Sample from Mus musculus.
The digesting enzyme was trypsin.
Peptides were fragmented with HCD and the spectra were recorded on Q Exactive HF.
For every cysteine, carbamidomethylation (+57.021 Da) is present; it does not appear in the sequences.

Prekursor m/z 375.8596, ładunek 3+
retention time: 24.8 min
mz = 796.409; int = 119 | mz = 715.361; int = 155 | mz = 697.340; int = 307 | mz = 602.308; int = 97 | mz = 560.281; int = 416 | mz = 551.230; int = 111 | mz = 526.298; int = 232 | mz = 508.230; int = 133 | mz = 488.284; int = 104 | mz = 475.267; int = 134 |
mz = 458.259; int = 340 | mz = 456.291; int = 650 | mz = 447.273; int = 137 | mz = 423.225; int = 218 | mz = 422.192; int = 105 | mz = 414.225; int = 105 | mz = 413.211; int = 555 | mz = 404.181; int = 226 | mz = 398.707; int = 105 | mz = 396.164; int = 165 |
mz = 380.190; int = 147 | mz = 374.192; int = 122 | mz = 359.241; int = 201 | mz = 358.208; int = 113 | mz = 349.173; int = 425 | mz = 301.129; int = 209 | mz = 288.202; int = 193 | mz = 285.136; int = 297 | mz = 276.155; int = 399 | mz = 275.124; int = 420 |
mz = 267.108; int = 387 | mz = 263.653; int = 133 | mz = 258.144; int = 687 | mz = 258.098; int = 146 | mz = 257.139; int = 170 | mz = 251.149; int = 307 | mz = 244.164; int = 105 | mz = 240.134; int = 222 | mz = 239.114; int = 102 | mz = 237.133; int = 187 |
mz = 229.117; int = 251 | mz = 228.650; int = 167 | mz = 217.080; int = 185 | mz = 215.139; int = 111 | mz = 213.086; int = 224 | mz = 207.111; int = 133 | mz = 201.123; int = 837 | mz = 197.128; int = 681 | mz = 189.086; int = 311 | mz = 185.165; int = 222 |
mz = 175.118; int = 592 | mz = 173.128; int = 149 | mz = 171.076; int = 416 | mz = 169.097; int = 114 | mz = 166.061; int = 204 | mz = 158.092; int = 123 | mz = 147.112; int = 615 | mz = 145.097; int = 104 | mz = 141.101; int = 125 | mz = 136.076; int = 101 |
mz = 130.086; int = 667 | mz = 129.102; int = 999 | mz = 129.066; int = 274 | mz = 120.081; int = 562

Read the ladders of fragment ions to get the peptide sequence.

The precursor's neutral mass is 1124.557 Da, given m/z 375.8596 and charge 3+.

Reading from the C-terminal end, the y series starts at water plus a proton (19.018):
y1 147.112: +128.094 = K
y2 276.155: +129.043 = E
y3 423.225: +147.070 = F
y4 560.281: +137.056 = H
y5 697.340: +137.059 = H
y6 796.409: +99.069 = V
From the last y ion to the intact peptide (MH+): 329.16 = a gap, left open

These singly charged ions give only part of the sequence: [329.16 Da]VHHFEK.

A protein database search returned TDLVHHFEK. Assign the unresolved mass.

329.16 = TDL (calculated 329.159)
Its calculated mass is 1124.561 Da, and the precursor gives 1124.557.

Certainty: 0.99
Ions assigned:
- imm(F), 120.081
- y1-H2O, 129.102
- y1-NH3, 130.086
- y1, 147.112
- a2, 189.086
- b2, 217.080
- y2-H2O, 258.144
- y2, 276.155
- y5²⁺, 349.173
- int. VHH, 374.192
- y6²⁺, 398.707
- int. HHF, 422.192
- y3, 423.225
- y4, 560.281
- y5, 697.340
- y6, 796.409